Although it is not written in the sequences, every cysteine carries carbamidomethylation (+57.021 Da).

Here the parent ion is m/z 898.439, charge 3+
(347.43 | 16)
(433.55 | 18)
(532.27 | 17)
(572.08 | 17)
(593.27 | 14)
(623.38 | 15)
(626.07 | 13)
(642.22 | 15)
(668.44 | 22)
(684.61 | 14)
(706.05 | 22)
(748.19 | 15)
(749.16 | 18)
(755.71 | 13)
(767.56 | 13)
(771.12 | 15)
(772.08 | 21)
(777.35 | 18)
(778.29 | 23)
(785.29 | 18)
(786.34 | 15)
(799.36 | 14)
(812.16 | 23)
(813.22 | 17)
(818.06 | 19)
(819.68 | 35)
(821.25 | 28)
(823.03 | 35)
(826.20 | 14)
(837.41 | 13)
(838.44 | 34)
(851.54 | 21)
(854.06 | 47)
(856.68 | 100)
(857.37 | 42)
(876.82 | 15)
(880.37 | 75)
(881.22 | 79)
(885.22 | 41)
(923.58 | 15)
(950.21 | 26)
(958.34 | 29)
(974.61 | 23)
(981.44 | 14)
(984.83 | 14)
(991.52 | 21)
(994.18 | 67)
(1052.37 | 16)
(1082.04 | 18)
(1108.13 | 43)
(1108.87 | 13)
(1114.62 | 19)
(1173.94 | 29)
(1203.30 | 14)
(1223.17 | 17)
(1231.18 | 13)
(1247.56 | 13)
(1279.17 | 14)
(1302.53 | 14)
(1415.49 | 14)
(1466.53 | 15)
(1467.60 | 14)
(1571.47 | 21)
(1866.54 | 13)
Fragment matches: 777.35 -> y7, 981.44 -> y9, 984.83 -> y19++, 668.44 -> b7, 856.68 -> b18++, 885.22 -> b19++, 994.18 -> b21++, 1108.87 -> b23++, 1173.94 -> b24++, 950.21 -> b20-H2O++, 1052.37 -> y10 or b22++
Proposed peptides:
1. ILDALAAGQDLTADMAAAGFADIMDGR [0.90]
PTMs: none; Molecular formula: C114H185N31O40S2; Calculated monoisotopic mass: 2692.2837 Da; Explained intensity: 24%; Bonds covered: 8 of 26; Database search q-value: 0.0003; Protein: Anthranilate phosphoribosyltransferase (trpD, B2ULG6); Location: 204-230; Measured neutral mass: 2692.295 Da

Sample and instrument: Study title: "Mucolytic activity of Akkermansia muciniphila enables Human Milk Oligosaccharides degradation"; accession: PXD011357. Species sampled: Akkermansia muciniphila ATCC BAA-835. Peptides were generated by digestion with trypsin. The mass spectrometer used was LTQ Orbitrap, with CID as the fragmentation method. Fragment masses are of low resolution, good to about 0.5 m/z.